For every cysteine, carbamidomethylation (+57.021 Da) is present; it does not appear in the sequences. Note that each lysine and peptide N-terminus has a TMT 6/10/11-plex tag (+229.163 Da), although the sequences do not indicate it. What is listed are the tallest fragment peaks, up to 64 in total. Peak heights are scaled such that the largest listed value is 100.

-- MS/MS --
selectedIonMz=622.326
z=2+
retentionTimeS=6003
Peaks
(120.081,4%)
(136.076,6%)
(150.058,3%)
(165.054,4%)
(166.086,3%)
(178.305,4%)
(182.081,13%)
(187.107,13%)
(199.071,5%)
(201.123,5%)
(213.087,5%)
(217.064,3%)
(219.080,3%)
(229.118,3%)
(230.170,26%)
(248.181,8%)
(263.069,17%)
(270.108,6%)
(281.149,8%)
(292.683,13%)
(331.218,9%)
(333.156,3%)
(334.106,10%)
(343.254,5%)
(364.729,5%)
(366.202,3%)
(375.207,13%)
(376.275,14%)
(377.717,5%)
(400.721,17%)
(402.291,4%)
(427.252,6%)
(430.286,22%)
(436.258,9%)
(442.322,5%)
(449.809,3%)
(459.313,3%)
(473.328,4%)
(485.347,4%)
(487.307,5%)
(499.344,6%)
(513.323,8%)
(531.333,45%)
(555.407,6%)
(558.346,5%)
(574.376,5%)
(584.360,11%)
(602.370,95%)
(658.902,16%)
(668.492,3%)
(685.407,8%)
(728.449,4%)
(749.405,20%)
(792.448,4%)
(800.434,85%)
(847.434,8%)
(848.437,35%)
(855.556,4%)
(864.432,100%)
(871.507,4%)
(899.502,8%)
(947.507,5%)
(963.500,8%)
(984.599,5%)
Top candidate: TVTAM[+15.9949]DVVY
Match confidence: confident
Mods: oxidation on M5
Cleavages seen: 8 of 8
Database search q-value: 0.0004
Order not shown by the fragments: none
Peak annotations: 182.081 = y1, 281.149 = y2, 331.218 = b1, 430.286 = b2, 531.333 = b3, 602.370 = b4, 749.405 = b5, 864.432 = b6, 963.500 = b7, 513.323 = b3-18, 584.360 = b4-18, 685.407 = b5-64, 800.434 = b6-64, 899.502 = b7-64, 402.291 = a2, 574.376 = a4, 201.123 = VT internal, 219.080 = AM[+15.9949] internal, 263.069 = M[+15.9949]D internal, 334.106 = AM[+15.9949]D internal, 136.076 = imm. Y, 230.170 = whole tag

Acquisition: Species of origin: Mus musculus. Conditions of this sample: material: jejunal tissue. Protein cleavage by trypsin. Mass spectrometer: Orbitrap Fusion Lumos. Fragmentation method: HCD.